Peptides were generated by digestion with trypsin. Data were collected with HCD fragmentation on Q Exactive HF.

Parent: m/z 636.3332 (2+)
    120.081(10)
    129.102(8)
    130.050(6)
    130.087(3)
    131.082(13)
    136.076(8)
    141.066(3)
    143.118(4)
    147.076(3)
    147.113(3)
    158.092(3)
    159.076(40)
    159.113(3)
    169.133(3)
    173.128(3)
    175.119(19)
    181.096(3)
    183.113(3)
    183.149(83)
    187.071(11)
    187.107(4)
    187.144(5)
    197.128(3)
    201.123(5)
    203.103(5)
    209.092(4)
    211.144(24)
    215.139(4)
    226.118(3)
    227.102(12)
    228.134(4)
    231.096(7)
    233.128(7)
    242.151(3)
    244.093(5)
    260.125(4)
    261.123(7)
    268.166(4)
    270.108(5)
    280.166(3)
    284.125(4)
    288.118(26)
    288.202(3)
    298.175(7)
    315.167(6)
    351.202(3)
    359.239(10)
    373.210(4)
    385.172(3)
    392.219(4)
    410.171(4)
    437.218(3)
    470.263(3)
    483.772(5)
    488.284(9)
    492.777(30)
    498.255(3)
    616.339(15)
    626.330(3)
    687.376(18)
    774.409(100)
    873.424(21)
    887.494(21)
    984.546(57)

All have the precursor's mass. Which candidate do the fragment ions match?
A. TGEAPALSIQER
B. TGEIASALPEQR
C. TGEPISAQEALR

Answer: C
Ion types: b and y; matched: 6 for A, 5 for B and 14 for C.

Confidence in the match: high, 99%
Interpreted peaks: 131.082: a2, 141.066: b2-H2O, 158.092: y1-NH3, 159.076: b2, 173.128: internal-IS-CO, 175.119: y1, 183.113: internal-IS-H2O, 183.149: internal-PI-CO, 187.071: internal-GE, 201.123: internal-IS, 209.092: internal-EP-H2O, 211.144: internal-PI, 227.102: internal-EP, 260.125: a3, 270.108: b3-H2O, 280.166: internal-PIS-H2O, 284.125: internal-GEP, 288.118: b3, 288.202: y2, 298.175: internal-PIS, 359.239: y3, 385.172: b4, 470.263: a5, 483.772: y9-H2O++, 488.284: y4, 492.777: y9++, 498.255: b5, 616.339: y5, 687.376: y6, 774.409: y7, 887.494: y8, 984.546: y9